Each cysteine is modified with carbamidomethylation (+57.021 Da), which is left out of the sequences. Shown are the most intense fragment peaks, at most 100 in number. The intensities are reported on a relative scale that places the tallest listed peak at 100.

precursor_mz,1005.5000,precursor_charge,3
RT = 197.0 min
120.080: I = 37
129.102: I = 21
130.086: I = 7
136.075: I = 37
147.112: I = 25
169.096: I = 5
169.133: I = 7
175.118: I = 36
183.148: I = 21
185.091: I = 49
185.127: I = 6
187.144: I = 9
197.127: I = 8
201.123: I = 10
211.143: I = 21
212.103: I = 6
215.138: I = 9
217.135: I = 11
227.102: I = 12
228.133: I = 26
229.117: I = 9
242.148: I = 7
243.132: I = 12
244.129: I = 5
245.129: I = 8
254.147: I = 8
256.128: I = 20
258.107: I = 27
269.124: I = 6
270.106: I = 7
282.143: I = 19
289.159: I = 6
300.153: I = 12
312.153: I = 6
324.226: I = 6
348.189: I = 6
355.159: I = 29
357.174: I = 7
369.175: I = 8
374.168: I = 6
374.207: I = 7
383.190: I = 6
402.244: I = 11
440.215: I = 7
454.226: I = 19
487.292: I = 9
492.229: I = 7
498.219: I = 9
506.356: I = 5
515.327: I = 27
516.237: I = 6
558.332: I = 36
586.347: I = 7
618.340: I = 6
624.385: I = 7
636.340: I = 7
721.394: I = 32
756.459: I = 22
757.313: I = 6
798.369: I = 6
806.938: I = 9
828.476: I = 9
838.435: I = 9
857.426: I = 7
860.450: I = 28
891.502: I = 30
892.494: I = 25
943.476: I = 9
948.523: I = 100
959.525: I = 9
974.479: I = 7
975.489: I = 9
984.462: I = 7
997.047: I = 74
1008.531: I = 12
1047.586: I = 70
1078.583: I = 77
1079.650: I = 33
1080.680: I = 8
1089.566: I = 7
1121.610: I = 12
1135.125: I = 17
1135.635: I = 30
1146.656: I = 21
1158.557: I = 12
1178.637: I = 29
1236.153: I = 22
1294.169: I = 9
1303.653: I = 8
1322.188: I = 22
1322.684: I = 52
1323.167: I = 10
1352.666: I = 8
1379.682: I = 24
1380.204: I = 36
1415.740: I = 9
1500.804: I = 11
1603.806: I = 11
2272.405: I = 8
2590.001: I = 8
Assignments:
136.075 → imm. Y
175.118 → y1+
258.107 → internal-AAD
374.207 → internal-LYP
487.292 → internal-LYPI
515.327 → y4+
636.340 → y10++
806.938 → y13++
948.523 → y16++
997.047 → y17++
1078.583 → y18++
1135.125 → y19++
1135.635 → y19++ isotope
1178.637 → y20++
1236.153 → y21++
1322.188 → y23++
1322.684 → y23++ isotope
1379.682 → y24++
Shortlist:
1. (+43.01)-AAADGDDSLYPIAVLIDELRNEDVQLR, strong, 90%
Formula: C129H208N36O47; Precursor mass error: -7.0 ppm; Matched intensity: 35%; Protein match: Serine/threonine-protein phosphatase 2A 65 kDa regulatory subunit A alpha isoform (PPP2R1A, P30153); Organism: Homo sapiens; Measured neutral mass: 3013.478 Da; Residues the ladder does not order: A1-A3, G5-D6, I12-V14, L15-D17, E18-D23, V24-L26

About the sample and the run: The analysed material came from Homo sapiens. Conditions of this sample: run type: fraction series; strain: HEK293; material: cells; dose: 1 mg peptide; fraction: 01. Protease: trypsin. The method of fragmentation was HCD.